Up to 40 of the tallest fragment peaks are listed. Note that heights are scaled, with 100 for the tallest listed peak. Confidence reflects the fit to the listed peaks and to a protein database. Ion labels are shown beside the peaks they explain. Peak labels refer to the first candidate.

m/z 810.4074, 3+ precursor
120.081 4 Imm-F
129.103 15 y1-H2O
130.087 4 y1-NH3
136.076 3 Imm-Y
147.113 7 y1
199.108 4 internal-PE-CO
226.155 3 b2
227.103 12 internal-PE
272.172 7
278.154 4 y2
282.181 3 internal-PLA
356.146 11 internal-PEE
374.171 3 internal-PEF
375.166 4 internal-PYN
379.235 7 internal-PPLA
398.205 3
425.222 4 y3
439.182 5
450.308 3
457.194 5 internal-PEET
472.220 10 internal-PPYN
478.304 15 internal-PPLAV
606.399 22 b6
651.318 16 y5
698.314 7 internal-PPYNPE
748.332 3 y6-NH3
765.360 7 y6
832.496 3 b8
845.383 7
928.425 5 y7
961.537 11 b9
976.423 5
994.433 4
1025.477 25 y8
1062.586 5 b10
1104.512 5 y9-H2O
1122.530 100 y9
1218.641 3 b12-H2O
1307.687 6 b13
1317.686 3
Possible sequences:
1. KPPLAVPEETSSAPPYNPEFMK (99%)
Calculated mass: 2428.1984 Da | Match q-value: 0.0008 | Order not shown by the fragments: K1-P2, P3-V6, P7-E8, S11-A13, P18-E19

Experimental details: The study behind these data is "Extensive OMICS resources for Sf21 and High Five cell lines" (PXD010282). Species listed for the study: Spodoptera frugiperda and Trichoplusia ni. Conditions of this sample: strain: Sf21; material: cells; extract: tryptic peptides, high pH reversed-phase prefractionated; method: MaxQuant Andromeda peak list, HCD FTMS. Proteins were digested with trypsin. The software merged each recognised isotope cluster into one peak at charge 1.